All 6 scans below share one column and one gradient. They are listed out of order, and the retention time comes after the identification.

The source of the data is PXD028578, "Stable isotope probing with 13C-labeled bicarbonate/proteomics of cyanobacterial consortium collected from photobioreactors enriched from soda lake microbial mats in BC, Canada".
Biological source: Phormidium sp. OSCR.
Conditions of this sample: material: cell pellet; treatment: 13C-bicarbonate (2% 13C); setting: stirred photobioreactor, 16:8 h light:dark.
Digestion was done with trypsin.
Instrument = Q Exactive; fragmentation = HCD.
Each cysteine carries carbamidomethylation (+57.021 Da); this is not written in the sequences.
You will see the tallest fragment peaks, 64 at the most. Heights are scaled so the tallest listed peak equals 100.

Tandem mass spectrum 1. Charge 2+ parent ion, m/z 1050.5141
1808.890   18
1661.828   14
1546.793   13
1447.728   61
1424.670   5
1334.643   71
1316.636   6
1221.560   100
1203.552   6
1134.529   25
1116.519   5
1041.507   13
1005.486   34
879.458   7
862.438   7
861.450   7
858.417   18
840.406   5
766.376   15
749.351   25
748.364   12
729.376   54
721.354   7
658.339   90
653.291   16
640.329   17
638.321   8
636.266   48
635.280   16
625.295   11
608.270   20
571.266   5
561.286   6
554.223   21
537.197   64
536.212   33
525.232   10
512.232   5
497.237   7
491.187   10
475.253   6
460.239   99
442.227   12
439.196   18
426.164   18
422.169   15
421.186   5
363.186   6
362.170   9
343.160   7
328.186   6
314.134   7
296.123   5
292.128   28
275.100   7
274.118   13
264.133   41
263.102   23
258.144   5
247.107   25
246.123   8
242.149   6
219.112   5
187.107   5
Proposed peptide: QYFDVLLSEFEAPTPSEK
Match probability: 99%
Next best: none found
Fragment assignments: y2-H2O+ at 258.144; internal FD at 263.102; a2+ at 264.133; b2-H2O+ at 274.118; b2-NH3+ at 275.100; b2+ at 292.128; internal PSE-H2O at 296.123; internal PSE at 314.134; internal DVL at 328.186; internal FDV at 362.170; y3+ at 363.186; b3-H2O+ at 421.186; b3-NH3+ at 422.169; internal YFD at 426.164; b3+ at 439.196; y4-H2O+ at 442.227; y4+ at 460.239; internal FDVL at 475.253; internal PTPSE at 512.232; internal YFDV at 525.232; b4-H2O+ at 536.212; b4-NH3+ at 537.197; b4+ at 554.223; y5+ at 561.286; a5+ at 625.295; b5-H2O+ at 635.280; b5-NH3+ at 636.266; y6-H2O+ at 640.329; b5+ at 653.291; y6+ at 658.339; y7+ at 729.376; b6-H2O+ at 748.364; b6-NH3+ at 749.351; b6+ at 766.376; y8-H2O+ at 840.406; y8+ at 858.417; b7-H2O+ at 861.450; b7-NH3+ at 862.438; b7+ at 879.458; y9+ at 1005.486; parent-H2O++ at 1041.507; y10-H2O+ at 1116.519; y10+ at 1134.529; y11-H2O+ at 1203.552; y11+ at 1221.560; y12-H2O+ at 1316.636; y12+ at 1334.643; b12-H2O+ at 1424.670; y13+ at 1447.728; y14+ at 1546.793; y15+ at 1661.828; y16+ at 1808.890
tR = 213.3 min

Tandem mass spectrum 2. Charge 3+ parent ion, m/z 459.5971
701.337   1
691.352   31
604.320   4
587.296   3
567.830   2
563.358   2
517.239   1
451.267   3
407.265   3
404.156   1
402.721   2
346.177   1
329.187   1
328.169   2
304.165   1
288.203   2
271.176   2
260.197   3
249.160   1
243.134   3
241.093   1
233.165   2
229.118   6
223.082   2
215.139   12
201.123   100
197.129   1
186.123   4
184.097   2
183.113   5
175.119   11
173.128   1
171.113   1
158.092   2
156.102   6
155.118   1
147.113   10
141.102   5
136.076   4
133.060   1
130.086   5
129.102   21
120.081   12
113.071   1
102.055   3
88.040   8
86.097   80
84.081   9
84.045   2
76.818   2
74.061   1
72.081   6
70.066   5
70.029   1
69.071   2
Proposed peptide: LESGKGELGVFIK
Match probability: 99%
Next best: none found
Fragment assignments: immonium V at 72.081; y1++ at 74.061; immonium E-H2O at 84.045; immonium K-NH3 at 84.081; immonium L/I at 86.097; immonium E at 102.055; immonium F at 120.081; y1-H2O+ at 129.102; y1-NH3+ at 130.086; y1+ at 147.113; a2+ at 215.139; b2+ at 243.134; y2+ at 260.197; internal GVF at 304.165; y3+ at 407.265; y5+ at 563.358; y11++ at 567.830
tR = 107.3 min

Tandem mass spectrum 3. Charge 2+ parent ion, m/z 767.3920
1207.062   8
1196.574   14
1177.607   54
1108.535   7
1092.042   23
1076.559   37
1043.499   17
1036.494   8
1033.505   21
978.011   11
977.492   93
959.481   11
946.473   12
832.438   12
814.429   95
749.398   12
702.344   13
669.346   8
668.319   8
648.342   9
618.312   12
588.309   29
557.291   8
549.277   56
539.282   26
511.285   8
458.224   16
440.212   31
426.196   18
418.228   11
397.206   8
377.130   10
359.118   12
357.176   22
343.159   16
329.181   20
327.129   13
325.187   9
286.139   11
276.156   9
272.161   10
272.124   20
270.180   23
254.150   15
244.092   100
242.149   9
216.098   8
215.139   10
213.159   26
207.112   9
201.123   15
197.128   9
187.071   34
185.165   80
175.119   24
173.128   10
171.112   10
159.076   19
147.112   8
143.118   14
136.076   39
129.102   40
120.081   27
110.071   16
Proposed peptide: DAGLTVYPVAEAAEK
Match probability: 99%
Next best: none found
Fragment assignments: y1-H2O+ at 129.102; immonium Y at 136.076; internal GL-CO at 143.118; y1+ at 147.112; a2+ at 159.076; internal GL at 171.112; internal TV-CO at 173.128; b2+ at 187.071; internal PV at 197.128; internal TV at 201.123; internal LT at 215.139; a3+ at 216.098; internal AGL at 242.149; b3+ at 244.092; internal GLT-H2O at 254.150; internal AEA at 272.124; internal GLT at 272.161; y2+ at 276.156; y3-H2O+ at 329.181; internal AEAA at 343.159; b4+ at 357.176; internal PVAE at 397.206; y4+ at 418.228; b5-H2O+ at 440.212; b5+ at 458.224; b6-H2O+ at 539.282; b6+ at 557.291; y6+ at 618.312; b7-H2O+ at 702.344; y8+ at 814.429; y9-H2O+ at 959.481; y9+ at 977.492; y10+ at 1076.559; y11+ at 1177.607
tR = 137.4 min

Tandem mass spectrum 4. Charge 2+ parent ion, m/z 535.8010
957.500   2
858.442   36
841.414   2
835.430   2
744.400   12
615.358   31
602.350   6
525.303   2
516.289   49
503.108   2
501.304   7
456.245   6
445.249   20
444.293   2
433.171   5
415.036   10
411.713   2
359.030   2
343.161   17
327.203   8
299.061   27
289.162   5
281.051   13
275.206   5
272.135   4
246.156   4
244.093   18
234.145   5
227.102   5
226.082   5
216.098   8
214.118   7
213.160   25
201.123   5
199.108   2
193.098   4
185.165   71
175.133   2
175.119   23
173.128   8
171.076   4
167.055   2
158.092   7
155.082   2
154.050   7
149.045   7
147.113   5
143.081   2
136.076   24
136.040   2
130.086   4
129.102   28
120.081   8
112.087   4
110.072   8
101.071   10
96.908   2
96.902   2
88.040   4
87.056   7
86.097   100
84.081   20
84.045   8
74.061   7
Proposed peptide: IVNEVAGVNR
Match probability: 99%
Next best: none found
Fragment assignments: immonium E-H2O at 84.045; immonium L/I at 86.097; immonium N at 87.056; immonium R-NH3 at 112.087; y1-NH3+ at 158.092; y1+ at 175.119; a2+ at 185.165; b2+ at 213.160; internal VN at 214.118; internal NE-CO at 216.098; internal NE-H2O at 226.082; internal NE at 244.093; y2-NH3+ at 272.135; y2+ at 289.162; b3+ at 327.203; internal VNE at 343.161; y4+ at 445.249; b4+ at 456.245; y5+ at 516.289; y6+ at 615.358; y7+ at 744.400; y8-NH3+ at 841.414; y8+ at 858.442
tR = 66.8 min

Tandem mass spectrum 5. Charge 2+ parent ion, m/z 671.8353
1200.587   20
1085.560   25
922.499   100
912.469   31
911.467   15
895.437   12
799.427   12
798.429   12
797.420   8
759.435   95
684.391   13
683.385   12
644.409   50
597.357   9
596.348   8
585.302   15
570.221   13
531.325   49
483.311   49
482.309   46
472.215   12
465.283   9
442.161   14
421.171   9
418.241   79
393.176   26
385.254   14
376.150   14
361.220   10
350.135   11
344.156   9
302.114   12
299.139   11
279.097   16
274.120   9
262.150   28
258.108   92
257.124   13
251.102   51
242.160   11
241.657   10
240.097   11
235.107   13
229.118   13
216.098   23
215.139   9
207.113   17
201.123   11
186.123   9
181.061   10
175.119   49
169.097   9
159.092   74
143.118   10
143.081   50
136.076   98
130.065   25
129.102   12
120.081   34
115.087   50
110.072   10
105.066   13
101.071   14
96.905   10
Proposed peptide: AADYYDLLGVSR
Match probability: 99%
Next best: none found
Fragment assignments: a2+ at 115.087; immonium Y at 136.076; b2+ at 143.081; y1+ at 175.119; internal DL-CO at 201.123; internal DL at 229.118; b3-H2O+ at 240.097; internal DY-CO at 251.102; b3+ at 258.108; y2+ at 262.150; internal DY at 279.097; internal ADY at 350.135; y3+ at 361.220; a4+ at 393.176; y4+ at 418.241; b4+ at 421.171; internal DYY at 442.161; y5+ at 531.325; y6+ at 644.409; y7+ at 759.435; y8+ at 922.499; y9+ at 1085.560; y10+ at 1200.587
tR = 152.1 min

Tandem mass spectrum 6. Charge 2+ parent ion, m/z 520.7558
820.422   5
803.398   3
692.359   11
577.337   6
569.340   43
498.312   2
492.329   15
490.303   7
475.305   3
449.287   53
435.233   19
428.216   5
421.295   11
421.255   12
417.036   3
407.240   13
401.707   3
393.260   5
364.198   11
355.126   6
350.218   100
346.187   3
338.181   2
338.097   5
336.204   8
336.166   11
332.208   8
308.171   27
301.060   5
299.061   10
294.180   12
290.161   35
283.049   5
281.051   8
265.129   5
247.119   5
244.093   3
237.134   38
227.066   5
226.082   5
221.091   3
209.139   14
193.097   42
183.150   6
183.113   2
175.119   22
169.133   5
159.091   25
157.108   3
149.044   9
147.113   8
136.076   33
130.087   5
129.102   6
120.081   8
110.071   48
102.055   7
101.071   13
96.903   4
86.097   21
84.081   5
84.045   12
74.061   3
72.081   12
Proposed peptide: GYQDSPVFK
Match probability: 99%
Next best: none found
Fragment assignments: immonium V at 72.081; immonium Q-NH3 at 84.045; immonium K-NH3 at 84.081; immonium Q at 101.071; immonium F at 120.081; y1-H2O+ at 129.102; y1-NH3+ at 130.087; immonium Y at 136.076; y1+ at 147.113; a2+ at 193.097; b2+ at 221.091; y2+ at 294.180; y7-H2O++ at 401.707; y4+ at 490.303; y5+ at 577.337; y6+ at 692.359; y7-NH3+ at 803.398; y7+ at 820.422
tR = 82.4 min